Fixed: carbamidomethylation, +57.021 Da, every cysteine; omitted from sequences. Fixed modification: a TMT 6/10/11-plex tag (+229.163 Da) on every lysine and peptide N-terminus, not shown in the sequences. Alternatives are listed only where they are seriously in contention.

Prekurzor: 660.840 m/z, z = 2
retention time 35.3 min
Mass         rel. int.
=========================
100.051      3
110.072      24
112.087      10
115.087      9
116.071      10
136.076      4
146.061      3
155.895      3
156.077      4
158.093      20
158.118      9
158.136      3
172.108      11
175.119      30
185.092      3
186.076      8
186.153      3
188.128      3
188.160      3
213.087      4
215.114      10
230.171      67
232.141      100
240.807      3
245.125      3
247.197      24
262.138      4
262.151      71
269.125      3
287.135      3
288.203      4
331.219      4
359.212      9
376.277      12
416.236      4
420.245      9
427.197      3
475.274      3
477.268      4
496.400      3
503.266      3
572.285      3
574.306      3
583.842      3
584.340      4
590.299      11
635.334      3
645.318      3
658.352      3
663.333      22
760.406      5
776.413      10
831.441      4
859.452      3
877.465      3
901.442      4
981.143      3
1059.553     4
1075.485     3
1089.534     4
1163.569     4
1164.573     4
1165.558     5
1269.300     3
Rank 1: W[Trp->Kynurenin]GGELTPDGR - 90%
Modified residues: oxidation to kynurenine on W1
Formula: C54[13C]4H90N15[15N]O19
Cleavages seen: 7 of 9
Protein's organism: Mus musculus
Neutral mass: 1319.665 Da
Fragment assignments: {"232.141": "y2", "230.171": "intact tag", "175.119": "y1", "663.333": "b4", "158.093": "y1-NH3", "112.087": "immonium R-NH3", "776.413": "b5", "215.114": "y2-NH3", "420.245": "b1", "1089.534": "b8", "901.442": "y9", "477.268": "b2", "635.334": "a4", "658.352": "y6", "427.197": "y4-NH3", "877.465": "b6", "859.452": "b6-H2O", "645.318": "b4-H2O"}

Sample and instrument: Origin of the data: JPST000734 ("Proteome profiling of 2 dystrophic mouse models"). Organism: Mus musculus. Conditions of this sample: strain: C57BL/6 background; material: tibialis anterior muscle; health: mixed: healthy and Duchenne muscular dystrophy models; time: 80 weeks of age; multiplexed genotypes: wild type, mdx, mdx52 (3 mice each); fraction: IEF fraction 31. Protein digestion was performed with trypsin. MS instrument: Q Exactive | fragmentation: HCD.